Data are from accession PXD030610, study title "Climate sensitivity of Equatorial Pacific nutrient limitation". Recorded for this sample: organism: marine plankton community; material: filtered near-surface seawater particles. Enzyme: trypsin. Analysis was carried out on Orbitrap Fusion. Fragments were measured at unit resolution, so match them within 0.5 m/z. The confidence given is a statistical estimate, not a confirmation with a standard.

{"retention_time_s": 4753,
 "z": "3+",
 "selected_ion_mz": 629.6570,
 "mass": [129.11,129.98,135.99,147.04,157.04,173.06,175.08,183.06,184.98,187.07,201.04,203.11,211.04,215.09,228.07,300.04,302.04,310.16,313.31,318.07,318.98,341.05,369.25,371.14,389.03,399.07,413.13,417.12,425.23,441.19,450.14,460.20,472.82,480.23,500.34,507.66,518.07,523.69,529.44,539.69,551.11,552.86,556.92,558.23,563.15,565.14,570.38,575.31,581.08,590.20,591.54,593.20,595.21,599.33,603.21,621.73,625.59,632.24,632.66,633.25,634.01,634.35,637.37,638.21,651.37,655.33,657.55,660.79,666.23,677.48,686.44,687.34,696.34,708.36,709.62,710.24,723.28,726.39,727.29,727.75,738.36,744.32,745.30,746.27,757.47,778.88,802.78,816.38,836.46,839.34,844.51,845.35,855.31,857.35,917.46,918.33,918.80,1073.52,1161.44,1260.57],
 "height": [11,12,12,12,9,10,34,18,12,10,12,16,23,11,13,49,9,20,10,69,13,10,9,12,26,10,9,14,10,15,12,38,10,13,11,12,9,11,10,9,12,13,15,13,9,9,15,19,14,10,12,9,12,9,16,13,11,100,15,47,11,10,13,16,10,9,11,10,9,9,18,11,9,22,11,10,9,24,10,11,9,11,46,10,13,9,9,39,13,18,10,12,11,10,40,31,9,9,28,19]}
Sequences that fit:
1. DSDVPIVMLTALGDVADR (confidence 99%)
Modified residues: none
Formula: C80H135N21O29S
Measured neutral mass: 1885.949 Da
Assigned peaks: y1 at 175.08 | y4 at 460.20 | y5 at 575.31 | y6 at 632.24 | y7 at 745.30 | y8 at 816.38 | y9 at 917.46 | y12 at 1260.57 | b2 at 203.11 | b3 at 318.07 | b4 at 417.12 | b7 at 726.39 | b8 at 857.35 | y1-18 at 157.04 | y5-17 at 558.23 | b2-18 at 184.98 | b3-18 at 300.04 | b4-18 at 399.07 | b7-18 at 708.36 | b8-18 at 839.34 | y7 iso1 at 746.27